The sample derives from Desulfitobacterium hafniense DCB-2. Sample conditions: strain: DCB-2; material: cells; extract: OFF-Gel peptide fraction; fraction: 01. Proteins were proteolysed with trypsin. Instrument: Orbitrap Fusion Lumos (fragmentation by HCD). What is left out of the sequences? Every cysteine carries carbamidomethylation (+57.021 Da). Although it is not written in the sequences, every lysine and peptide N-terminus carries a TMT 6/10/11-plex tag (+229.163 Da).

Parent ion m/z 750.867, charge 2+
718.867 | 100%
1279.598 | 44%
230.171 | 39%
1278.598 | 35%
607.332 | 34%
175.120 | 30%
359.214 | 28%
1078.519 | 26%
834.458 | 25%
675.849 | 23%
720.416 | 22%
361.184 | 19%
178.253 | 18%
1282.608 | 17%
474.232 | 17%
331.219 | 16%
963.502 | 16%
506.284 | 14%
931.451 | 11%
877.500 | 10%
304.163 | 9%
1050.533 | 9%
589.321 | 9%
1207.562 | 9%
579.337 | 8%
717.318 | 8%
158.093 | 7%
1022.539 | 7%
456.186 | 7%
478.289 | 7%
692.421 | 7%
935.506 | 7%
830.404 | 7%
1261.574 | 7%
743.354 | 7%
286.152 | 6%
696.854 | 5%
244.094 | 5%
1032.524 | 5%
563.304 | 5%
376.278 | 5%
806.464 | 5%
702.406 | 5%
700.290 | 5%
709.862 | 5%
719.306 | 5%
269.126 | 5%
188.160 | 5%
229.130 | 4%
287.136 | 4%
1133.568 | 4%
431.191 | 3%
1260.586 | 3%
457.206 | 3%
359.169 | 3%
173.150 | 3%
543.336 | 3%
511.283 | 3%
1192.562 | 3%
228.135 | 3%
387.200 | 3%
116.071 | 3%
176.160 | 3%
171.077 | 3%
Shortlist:
* EFTINESM(+15.99)ER (confident, 99%)
Molecular formula: C60[13C]4H102N15[15N]O23S
Matched intensity: 64%
Organism: Desulfitobacterium hafniense
Observed mass: 1499.719 Da
Order not fixed by the main ion series: none
What each peak is: 175.120 is y1 +R | 304.163 is y2 +E | 359.214 is b1 +E | 506.284 is b2 +F | 607.332 is b3 +T | 720.416 is b4 +I | 834.458 is b5 +N | 963.502 is b6 +E | 1050.533 is b7 +S | 158.093 is y1-NH3 | 286.152 is y2-H2O | 287.136 is y2-NH3 | 387.200 is y3-CH4SO | 474.232 is y4-CH4SO | 717.318 is y6-CH4SO | 830.404 is y7-CH4SO | 931.451 is y8-CH4SO | 1078.519 is y9-CH4SO | 589.321 is b3-H2O | 702.406 is b4-H2O | 1032.524 is b7-H2O | 1133.568 is b8-CH4SO | 331.219 is a1 | 478.289 is a2 | 579.337 is a3 | 692.421 is a4 | 806.464 is a5 | 935.506 is a6 | 1022.539 is a7 | 718.867 is parent-CH4SO 2+ | 230.171 is cleaved tag